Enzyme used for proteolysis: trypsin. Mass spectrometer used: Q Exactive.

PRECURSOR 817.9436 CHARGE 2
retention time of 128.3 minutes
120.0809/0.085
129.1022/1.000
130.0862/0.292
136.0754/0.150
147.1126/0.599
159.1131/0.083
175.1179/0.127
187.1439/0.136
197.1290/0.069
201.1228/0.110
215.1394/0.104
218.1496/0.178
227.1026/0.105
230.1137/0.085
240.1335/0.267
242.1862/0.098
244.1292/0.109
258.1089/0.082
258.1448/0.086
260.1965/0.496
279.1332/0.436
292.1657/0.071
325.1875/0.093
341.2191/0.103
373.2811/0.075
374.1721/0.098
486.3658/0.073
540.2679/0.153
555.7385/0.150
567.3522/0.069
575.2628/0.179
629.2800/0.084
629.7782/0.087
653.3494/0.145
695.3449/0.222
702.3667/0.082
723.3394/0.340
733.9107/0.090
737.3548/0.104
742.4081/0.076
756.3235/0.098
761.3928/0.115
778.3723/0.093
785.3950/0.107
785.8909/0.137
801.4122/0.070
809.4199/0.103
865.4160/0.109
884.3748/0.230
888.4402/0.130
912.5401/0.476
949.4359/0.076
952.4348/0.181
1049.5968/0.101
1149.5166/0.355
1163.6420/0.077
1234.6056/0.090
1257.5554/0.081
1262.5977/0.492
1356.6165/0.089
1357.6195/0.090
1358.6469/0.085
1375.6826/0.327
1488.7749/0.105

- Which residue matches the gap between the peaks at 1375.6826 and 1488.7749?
  The peaks are 113.0923 apart, matching leucine or isoleucine (L/I) with residue mass 113.0841.

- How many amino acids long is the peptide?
  14 amino acid residues.

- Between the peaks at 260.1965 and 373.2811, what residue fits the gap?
  With a residue mass of 113.0841, leucine or isoleucine (L/I) matches the gap of 113.0846.

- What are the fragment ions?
  147.11 = y1; 260.20 = y2; 373.28 = y3; 486.37 = y4; 912.54 = y8; 1049.60 = y9; 1163.64 = y10; 761.39 = y13²⁺; 215.14 = b2; 723.34 = b6; 949.44 = b8; 1149.52 = b10; 575.26 = b10²⁺; 1262.60 = b11; 1375.68 = b12; 1488.77 = b13; 129.10 = y1-H2O; 130.09 = y1-NH3; 242.19 = y2-H2O; 702.37 = y12-NH3²⁺; 197.13 = b2-H2O; 325.19 = b3-H2O; 1358.65 = b12-NH3; 187.14 = a2; 695.34 = a6; 1234.61 = a11; 809.42 = precursor-NH3²⁺; 227.10 = internal-PE; 230.11 = internal-TQ; 258.11 = internal-QE; 540.27 = internal-PEAEL; 653.35 = internal-PEAELI

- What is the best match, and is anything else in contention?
  #1 LTQENHPEAELILK [99%]

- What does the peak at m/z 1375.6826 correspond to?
  The identity of the m/z 1375.6826 peak is b12: the first 12 residues (LTQENHPEAELI), charge 1+.

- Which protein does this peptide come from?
  Spectrin alpha chain, non-erythrocytic 1 (sptan1, A0A8M9PQF2), residues 215 to 228.

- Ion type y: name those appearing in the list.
  y1, y2, y3, y4, y8, y9, y10 and y13.